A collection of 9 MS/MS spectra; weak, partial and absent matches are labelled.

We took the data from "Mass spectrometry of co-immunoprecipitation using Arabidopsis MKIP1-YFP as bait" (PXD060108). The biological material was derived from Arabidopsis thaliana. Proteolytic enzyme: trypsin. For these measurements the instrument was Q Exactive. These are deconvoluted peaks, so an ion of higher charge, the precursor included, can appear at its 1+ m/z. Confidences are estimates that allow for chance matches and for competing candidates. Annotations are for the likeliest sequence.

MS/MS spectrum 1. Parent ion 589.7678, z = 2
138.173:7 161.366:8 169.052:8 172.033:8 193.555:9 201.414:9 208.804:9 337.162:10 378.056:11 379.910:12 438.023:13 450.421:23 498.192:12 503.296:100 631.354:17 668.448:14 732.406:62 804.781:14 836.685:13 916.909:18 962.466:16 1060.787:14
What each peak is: 503.296 (y5); 631.354 (y6 +Q); 732.406 (y7 +T); 962.466 (y9 +DD)
Interpretation: ESDDTQGALSR
Match probability: 90%
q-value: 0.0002

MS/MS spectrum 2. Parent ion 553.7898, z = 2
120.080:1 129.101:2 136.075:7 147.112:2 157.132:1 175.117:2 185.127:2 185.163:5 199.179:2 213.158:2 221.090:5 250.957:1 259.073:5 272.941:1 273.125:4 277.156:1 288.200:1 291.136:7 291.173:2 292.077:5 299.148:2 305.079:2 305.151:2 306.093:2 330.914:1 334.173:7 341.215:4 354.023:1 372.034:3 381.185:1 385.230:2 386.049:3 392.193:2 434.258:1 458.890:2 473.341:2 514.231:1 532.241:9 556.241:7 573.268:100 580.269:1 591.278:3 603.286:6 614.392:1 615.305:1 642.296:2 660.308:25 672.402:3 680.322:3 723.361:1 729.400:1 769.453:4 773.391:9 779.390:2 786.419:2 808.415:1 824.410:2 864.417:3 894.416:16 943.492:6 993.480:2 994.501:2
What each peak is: 147.112 (y1 +K); 392.193 (y4 +GMG); 603.286 (y6 +PN); 660.308 (y7 +G); 773.391 (y8 +I); 943.492 (y10 +GL); 221.090 (b2 +YG); 334.173 (b3 +L); 129.101 (y1-H2O); 341.215 (internal GLIG); 136.075 (Y immonium)
Interpretation: YGLIGPNGMGK
Match probability: 90%
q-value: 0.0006

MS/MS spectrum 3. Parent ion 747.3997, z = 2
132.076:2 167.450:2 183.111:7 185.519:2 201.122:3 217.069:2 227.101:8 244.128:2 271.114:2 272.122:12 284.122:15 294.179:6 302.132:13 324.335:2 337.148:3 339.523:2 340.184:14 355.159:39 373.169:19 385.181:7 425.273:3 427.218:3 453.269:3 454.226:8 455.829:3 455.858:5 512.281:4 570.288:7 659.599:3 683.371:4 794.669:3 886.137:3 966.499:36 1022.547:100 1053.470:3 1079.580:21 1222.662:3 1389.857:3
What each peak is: 294.179 (y2 +FK); 570.288 (y4 +FE); 683.371 (y5 +I); 1022.547 (y8 +PEL); 1222.662 (y10 +TV); 272.122 (b3 +GDV); 373.169 (b4 +T); 355.159 (b4-H2O); 454.226 (b5-H2O); 244.128 (a3); 183.111 (internal VT-H2O); 201.122 (internal VT); 227.101 (internal PE); 340.184 (internal PEL); 427.218 (internal TVPE); 453.269 (internal PELI)
Interpretation: GDVTVPELIFEFK
Match probability: 99%
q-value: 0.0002

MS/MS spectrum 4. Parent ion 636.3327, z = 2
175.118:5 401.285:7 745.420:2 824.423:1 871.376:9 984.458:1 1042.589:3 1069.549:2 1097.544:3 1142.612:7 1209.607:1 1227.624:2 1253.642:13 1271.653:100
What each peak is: 745.420 (y6); 1042.589 (y9 +PSL)
Interpretation: GGDPSLWADLLK
Match probability: 60%

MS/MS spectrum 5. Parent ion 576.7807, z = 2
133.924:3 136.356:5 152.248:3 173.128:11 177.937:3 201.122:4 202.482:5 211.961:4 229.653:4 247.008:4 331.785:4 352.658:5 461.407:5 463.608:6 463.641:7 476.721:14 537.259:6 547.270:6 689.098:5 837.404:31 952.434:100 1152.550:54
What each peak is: 837.404 (y8); 952.434 (y9 +D); 476.721 (y9²⁺); 201.122 (b2 +SI); 173.128 (a2); 1152.550 (p)
Interpretation: SIDGGDKFEGK
Match probability: 60%

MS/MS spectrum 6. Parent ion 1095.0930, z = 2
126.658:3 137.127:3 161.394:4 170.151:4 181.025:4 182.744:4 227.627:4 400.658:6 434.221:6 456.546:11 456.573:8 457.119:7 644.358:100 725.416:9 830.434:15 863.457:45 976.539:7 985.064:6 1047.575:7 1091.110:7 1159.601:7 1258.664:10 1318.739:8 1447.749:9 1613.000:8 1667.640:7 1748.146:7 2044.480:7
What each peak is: 434.221 (y4); 644.358 (y6 +PI); 830.434 (y7 +W); 1258.664 (y11); 1159.601 (b12); 725.416 (b8-H2O)
Interpretation: AIITGSSLSTVESLWPIETGK
Match probability: 90%
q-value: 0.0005

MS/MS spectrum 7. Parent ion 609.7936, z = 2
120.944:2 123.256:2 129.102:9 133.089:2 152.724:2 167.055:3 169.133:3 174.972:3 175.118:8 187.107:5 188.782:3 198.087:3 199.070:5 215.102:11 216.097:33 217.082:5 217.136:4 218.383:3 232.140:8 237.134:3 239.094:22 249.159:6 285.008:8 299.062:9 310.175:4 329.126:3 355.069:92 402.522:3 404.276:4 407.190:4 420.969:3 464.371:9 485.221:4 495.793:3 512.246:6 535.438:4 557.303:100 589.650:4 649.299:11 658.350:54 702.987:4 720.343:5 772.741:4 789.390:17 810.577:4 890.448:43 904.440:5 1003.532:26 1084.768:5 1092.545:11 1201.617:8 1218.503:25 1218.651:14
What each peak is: 175.118 (y1 +R); 232.140 (y2 +G); 557.303 (y5 +PVE); 658.350 (y6 +T); 789.390 (y7 +M); 215.102 (b2 +VD); 187.107 (a2)
Interpretation: VDTNMTPVEGR
Match probability: 99%
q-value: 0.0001

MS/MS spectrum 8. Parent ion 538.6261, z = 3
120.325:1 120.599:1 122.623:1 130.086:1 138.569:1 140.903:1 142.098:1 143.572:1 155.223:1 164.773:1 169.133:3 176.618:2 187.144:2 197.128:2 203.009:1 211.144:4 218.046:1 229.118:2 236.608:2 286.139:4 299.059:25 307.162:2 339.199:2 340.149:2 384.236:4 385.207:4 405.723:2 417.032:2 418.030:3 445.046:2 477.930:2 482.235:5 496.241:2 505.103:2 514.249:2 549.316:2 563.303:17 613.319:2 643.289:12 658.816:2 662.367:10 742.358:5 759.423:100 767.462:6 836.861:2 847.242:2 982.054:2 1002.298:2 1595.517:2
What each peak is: 563.303 (y5); 662.367 (y6 +V); 759.423 (y7 +P); 385.207 (b4); 613.319 (b6 +VE); 742.358 (b7 +E); 130.086 (y1-NH3); 169.133 (internal PV-CO); 197.128 (internal PV); 211.144 (internal LP); 229.118 (internal VE); 286.139 (internal GVE)
Interpretation: VGVEVEELPVSESLK
Match probability: 85%
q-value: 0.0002

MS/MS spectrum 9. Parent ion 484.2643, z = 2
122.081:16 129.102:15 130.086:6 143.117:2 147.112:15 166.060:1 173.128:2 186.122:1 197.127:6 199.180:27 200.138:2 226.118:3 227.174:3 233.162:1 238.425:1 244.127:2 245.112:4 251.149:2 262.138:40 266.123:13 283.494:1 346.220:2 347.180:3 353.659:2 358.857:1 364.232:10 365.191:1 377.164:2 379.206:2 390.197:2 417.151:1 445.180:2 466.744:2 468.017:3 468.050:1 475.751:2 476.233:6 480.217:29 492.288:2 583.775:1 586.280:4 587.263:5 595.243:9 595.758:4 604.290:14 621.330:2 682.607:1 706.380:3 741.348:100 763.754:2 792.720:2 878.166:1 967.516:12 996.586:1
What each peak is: 147.112 (y1 +K); 262.138 (y2 +D); 377.164 (y3 +D); 476.233 (y4 +V); 604.290 (y5 +Q); 741.348 (y6 +H); 227.174 (b2 +LI); 364.232 (b3 +H); 492.288 (b4 +Q); 706.380 (b6 +VD); 129.102 (y1-H2O); 130.086 (y1-NH3); 244.127 (y2-H2O); 245.112 (y2-NH3); 586.280 (y5-H2O); 587.263 (y5-NH3); 346.220 (b3-H2O); 199.180 (a2); 475.751 (p-NH3²⁺); 967.516 (p); 251.149 (internal IH); 266.123 (internal HQ); 365.191 (internal HQV); 379.206 (internal IHQ); 480.217 (internal HQVD)
Interpretation: LIHQVDDK
Match probability: 99%
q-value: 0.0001